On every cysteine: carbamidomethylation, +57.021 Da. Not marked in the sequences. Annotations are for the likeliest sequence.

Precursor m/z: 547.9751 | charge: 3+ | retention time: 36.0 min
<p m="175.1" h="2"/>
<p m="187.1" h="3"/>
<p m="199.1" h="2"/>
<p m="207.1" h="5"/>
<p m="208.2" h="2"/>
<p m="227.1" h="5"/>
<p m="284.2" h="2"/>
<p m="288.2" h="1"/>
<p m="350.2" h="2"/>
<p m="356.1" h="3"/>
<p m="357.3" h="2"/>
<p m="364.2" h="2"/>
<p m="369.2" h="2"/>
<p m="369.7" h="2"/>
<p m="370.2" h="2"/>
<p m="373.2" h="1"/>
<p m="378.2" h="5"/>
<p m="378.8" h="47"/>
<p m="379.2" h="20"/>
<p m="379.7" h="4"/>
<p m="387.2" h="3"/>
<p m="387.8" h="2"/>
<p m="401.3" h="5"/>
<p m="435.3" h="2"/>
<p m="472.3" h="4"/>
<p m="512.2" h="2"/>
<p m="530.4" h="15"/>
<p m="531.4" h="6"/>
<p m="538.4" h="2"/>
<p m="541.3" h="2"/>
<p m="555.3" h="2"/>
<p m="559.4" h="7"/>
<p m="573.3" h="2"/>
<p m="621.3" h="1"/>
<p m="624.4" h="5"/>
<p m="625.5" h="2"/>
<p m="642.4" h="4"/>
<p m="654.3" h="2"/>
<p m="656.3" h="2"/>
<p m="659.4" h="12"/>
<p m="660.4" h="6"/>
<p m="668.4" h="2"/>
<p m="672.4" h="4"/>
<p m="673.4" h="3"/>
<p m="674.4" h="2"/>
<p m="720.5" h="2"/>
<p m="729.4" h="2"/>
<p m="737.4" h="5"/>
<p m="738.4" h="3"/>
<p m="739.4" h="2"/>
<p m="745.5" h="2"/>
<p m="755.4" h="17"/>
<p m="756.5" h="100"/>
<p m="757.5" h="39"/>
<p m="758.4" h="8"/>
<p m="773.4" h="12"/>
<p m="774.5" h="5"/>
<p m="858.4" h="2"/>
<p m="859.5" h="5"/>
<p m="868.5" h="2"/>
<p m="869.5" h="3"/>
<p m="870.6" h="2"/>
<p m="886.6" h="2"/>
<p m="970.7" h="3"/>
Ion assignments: {"y1 +R": 175.1, "y3 +IL": 401.3, "y4 +E": 530.4, "y5 +E": 659.4, "y6 +P": 756.5, "y8 +TI": 970.7, "b4": 472.3, "b5 +S": 559.4, "b6 +I": 672.4, "b7 +T": 773.4, "b7^2": 387.2, "b8 +I": 886.6, "y5-NH3": 642.4, "b5-H2O": 541.3, "b8-H2O": 868.5, "y5 M+1": 660.4, "y6 M+1": 757.5, "b7 M+1": 774.5}
Potential peptides:
1. DKEVSITIPEEILR 99%
PTMs: none
Intensity explained: 53%
Bond coverage: 9 of 13
Protein: Peptidyl-prolyl cis-trans isomerase (Nmar_1730, A9A2U9)
Protein's organism: Nitrosopumilus maritimus
Order taken from the database: D1-V4

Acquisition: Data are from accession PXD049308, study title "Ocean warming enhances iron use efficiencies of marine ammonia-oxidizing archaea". The sample derives from Nitrosopumilus maritimus SCM1. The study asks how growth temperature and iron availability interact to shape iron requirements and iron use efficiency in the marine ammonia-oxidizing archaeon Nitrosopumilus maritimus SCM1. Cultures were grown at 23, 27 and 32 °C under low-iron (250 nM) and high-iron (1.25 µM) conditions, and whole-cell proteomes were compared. Sample conditions: strain: SCM1; material: whole cells; medium: trace metal clean medium with 1 mM ammonia. Digested with trypsin. Analysis was carried out on Orbitrap Fusion. Fragments were measured at unit resolution, so match them within 0.5 m/z.